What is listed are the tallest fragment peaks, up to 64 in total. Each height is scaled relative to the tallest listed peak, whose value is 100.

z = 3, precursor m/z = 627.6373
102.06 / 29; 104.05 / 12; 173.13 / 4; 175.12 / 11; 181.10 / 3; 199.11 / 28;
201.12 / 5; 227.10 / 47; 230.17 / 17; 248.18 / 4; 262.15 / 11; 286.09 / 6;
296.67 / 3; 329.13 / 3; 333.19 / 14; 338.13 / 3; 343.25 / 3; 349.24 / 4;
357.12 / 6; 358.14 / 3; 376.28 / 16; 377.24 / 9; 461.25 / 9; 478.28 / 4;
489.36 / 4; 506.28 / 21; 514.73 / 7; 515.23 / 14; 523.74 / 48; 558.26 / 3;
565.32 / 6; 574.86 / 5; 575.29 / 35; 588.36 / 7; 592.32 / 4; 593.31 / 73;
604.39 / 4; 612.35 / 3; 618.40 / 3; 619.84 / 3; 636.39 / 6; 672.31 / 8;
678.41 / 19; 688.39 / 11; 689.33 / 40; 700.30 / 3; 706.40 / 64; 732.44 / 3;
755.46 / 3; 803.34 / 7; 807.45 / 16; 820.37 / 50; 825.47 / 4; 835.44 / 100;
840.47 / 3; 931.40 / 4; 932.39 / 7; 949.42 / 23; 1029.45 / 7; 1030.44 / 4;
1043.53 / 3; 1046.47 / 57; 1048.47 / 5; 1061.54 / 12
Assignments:
y1 +R 175.12
y2 +S 262.15
y3 +A 333.19
y4 +Q 461.25
y5 +N 575.29
y6 +N 689.33
y7 +M 820.37
y8 +E 949.42
y9 +P 1046.47
y9++ 523.74
b1 +(+229.16)-F 377.24
b2 +E 506.28
b3 +S 593.31
b4 +L 706.40
b5 +E 835.44
b7 +PE 1061.54
y5-NH3 558.26
y6-NH3 672.31
y7-NH3 803.34
y8-H2O 931.40
y8-NH3 932.39
y9-NH3 1029.45
y9-H2O++ 514.73
y9-NH3++ 515.23
b4-H2O 688.39
b7-H2O 1043.53
a1 349.24
a2 478.28
a3 565.32
a4 678.41
a5 807.45
internal SL-CO 173.13
internal EP-CO 199.11
internal SL 201.12
internal EP 227.10
internal PEM 358.14
imm. E 102.06
imm. M 104.05
intact tag 230.17
Top hit: (+229.16)-FESLEPEMNNQASR
Confidence: 0.99
Modified residues: a TMT 6/10/11-plex tag on the N-terminus | Formula: C76[13C]4H126N21[15N]O28S | Calculated mass: 1879.8937 Da | Precursor mass error: -1.9 ppm | Matched intensity: 89% | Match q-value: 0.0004 | Precursor neutral mass: 1879.890 Da | Stretches of unproven order: none

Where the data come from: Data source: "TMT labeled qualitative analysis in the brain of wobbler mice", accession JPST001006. Taxonomy: Mus musculus. The study compares brain proteomes of wobbler mice, a model of amyotrophic lateral sclerosis (ALS), with wild-type littermates. Samples were TMT-labelled, pooled and fractionated at high pH; each run is one fraction of the pooled mixture. The sample: material: brain; tmt mix: wobbler and wild type; fraction: 5. The sample was digested using trypsin. Spectrometer: Q Exactive.